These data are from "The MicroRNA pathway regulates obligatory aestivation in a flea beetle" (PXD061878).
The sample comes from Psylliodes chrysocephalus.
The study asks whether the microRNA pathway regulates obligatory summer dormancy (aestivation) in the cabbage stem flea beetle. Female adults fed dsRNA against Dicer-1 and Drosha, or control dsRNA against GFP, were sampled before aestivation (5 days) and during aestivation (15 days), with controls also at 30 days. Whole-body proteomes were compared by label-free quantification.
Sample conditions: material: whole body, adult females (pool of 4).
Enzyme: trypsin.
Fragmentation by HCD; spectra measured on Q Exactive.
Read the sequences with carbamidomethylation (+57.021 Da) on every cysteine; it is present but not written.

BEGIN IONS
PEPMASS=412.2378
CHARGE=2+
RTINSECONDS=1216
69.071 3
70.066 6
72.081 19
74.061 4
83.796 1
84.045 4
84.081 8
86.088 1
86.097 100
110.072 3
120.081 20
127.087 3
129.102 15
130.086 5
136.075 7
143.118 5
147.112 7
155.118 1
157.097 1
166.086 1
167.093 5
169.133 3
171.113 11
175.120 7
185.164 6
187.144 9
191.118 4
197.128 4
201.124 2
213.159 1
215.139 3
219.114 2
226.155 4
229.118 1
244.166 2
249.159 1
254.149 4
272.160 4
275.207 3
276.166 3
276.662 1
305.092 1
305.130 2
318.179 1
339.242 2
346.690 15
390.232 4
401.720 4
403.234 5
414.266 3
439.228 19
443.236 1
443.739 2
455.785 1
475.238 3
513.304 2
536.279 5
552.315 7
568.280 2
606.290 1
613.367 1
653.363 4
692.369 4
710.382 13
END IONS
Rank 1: IGTIYTR, high
Modified residues: none; Calculated monoisotopic mass: 822.4600 Da; Precursor mass error: +1.3 ppm; Bonds covered: 6 of 6; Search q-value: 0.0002; Protein: Small ribosomal subunit protein mS23 (PSYICH_LOCUS9490, A0A9P0CY73); Location: 9-15; Order taken from the database: none
What each peak is:
74.061  imm(T)
86.097  imm(L/I)
136.075  imm(Y)
143.118  a2+
171.113  b2+
175.120  y1+
187.144  int(TI-CO)
197.128  int(TI-H2O)
215.139  int(TI)
244.166  a3+
254.149  b3-H2O+
272.160  b3+
276.166  y2+
276.662  y4++
318.179  y5-H2O++
346.690  y6-H2O++
403.234  p-H2O++
439.228  y3+
552.315  y4+
653.363  y5+
692.369  y6-H2O+
710.382  y6+